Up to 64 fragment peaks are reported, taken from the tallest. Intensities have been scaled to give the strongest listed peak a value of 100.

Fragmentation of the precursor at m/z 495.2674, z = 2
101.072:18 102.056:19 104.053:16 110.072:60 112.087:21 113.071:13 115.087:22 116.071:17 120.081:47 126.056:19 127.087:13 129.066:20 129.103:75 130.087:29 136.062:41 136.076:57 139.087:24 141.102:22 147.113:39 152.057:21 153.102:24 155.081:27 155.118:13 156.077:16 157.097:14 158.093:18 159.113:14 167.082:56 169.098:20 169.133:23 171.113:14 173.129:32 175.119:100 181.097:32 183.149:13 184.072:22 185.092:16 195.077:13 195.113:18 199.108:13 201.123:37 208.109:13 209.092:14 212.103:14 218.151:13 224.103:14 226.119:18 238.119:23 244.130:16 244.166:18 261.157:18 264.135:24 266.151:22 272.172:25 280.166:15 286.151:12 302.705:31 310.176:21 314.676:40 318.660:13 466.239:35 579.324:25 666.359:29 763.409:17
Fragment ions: [(147.113, "y1"), (261.157, "y2"), (201.123, "b2"), (129.103, "y1-18"), (130.087, "y1-17"), (244.130, "y2-17"), (173.129, "a2"), (102.056, "E immonium")]
Putative peptide: ISNTAELNK
Posterior probability: 90%
PTMs: none
Elemental formula: C41H72N12O16
Explained intensity: 17%
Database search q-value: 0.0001
Protein match: Mitochondrial carrier protein (NCU03561, Q1K4V9)

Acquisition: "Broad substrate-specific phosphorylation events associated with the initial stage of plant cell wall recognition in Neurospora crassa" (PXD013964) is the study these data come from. The analysed material came from Neurospora crassa. Digestion enzyme: trypsin. MS instrument: Q Exactive.